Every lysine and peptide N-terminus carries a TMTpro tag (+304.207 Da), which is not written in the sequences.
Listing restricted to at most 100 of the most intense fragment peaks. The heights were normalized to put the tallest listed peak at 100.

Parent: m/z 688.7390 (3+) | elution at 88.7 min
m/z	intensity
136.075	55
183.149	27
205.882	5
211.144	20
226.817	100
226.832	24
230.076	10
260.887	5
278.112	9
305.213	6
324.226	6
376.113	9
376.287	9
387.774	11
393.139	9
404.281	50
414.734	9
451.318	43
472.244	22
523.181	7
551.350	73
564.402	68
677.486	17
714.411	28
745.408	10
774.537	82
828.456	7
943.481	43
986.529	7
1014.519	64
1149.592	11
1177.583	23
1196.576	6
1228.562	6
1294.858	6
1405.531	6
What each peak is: [(136.075, "Y immonium"), (183.149, "internal IP-28"), (211.144, "internal IP"), (230.076, "internal ND"), (278.112, "internal YN"), (305.213, "whole tag"), (324.226, "internal IPI"), (376.287, "a1"), (387.774, "y4^2"), (393.139, "internal YND"), (404.281, "b1"), (451.318, "y1"), (551.350, "b2"), (564.402, "y2"), (677.486, "y3"), (714.411, "b3"), (774.537, "y4"), (828.456, "b4"), (943.481, "b5"), (986.529, "a6"), (1014.519, "b6"), (1149.592, "a7"), (1177.583, "b7")]
Best match: VFYNDAYIPILK - 99%
Mods: only the fixed ones
Formula: C88[13C]14H156N16[15N]4O24
Precursor error: -0.0 ppm
Matched intensity: 76%
Bond coverage: 11 of 11
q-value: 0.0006
Protein: histidine kinase (Bd1828, Q6MM20)
Position in protein: 93-104
Taxon: Bdellovibrio bacteriovorus
Measured neutral mass: 2063.195 Da

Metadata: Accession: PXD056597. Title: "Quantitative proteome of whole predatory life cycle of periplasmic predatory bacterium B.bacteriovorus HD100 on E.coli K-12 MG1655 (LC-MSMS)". The sample comes from Bdellovibrio bacteriovorus HD100. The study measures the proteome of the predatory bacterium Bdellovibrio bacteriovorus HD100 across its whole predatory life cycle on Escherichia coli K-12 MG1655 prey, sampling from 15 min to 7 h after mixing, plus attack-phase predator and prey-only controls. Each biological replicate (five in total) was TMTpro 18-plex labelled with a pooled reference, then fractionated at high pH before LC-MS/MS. Sample conditions: strain: HD100 and K-12 MG1655; material: cell pellet; genotype: wild type; medium: Ca/HEPES buffer. For digestion, trypsin was used. Which instrument? Orbitrap Fusion Lumos.